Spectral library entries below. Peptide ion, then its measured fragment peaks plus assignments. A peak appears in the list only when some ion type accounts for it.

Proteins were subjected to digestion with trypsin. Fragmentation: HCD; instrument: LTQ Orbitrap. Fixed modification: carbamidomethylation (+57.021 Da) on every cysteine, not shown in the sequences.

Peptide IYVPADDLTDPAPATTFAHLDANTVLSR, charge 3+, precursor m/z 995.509
120.081 8 imm(F)
136.076 14 imm(Y)
141.102 9 int. PA-28
169.098 9 int. PA
175.118 5 y1
197.129 4 int. VP
249.160 41 a2
277.154 74 b2
284.125 16 int. PAD
375.235 5 y3
376.223 6 b3
399.151 29 int. PADD
512.236 16 int. PADDL
563.303 5 y10^2+
613.284 9 int. PADDLT
760.436 14 y7
857.452 47 y16^2+
870.435 34 y25^3+
875.463 16 y8
892.971 9 y17^2+
903.454 9 y26^3+
932.994 8 y18-17^2+
941.495 100 y18^2+
988.541 17 y9
999.004 18 b19^2+
1049.534 27 y20^2+
1106.078 10 y21^2+
1125.603 17 y10
1163.599 7 y22^2+
1196.630 9 y11
1221.102 7 y23^2+
1256.639 6 y24^2+
1296.648 6 b25-18^2+
1305.149 30 y25^2+
1343.703 4 y12
1444.761 6 y13
1545.809 5 y14
1713.921 18 y16
1881.979 19 y18
Confidence in the match: 0.99